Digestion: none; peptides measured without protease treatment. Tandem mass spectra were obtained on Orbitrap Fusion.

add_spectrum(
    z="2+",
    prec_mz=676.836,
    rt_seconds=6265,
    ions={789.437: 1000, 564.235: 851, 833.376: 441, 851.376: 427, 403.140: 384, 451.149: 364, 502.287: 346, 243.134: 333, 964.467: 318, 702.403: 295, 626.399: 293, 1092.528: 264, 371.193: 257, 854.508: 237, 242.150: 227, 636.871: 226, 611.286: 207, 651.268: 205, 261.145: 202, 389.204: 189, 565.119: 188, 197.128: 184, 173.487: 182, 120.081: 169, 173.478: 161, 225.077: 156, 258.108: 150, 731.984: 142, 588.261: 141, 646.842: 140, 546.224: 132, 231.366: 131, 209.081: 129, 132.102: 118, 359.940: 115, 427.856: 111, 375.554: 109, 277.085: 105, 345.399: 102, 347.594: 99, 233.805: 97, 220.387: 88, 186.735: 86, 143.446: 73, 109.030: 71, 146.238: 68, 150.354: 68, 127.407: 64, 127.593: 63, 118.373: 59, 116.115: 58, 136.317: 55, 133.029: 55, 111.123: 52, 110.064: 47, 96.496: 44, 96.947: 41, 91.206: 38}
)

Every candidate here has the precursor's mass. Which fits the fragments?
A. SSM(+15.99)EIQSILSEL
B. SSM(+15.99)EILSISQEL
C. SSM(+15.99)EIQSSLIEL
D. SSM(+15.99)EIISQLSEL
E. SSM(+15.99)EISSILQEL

E = SSM(+15.99)EISSILQEL. In terms of matched b and y ions, the counts are 6 for A, 8 for B, 6 for C, 6 for D and 12 for E.

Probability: 99%
Matched peaks:
* 132.102 = y1+
* 261.145 = y2+
* 389.204 = y3+
* 502.287 = y4+
* 702.403 = y6+
* 789.437 = y7+
* 451.149 = b4+
* 564.235 = b5+
* 651.268 = b6+
* 851.376 = b8+
* 964.467 = b9+
* 1092.528 = b10+
* 243.134 = y2-H2O+
* 371.193 = y3-H2O+
* 258.108 = b3-CH4SO+
* 546.224 = b5-H2O+
* 833.376 = b8-H2O+
* 242.150 = internal LQ
* 277.085 = internal M(+15.99)E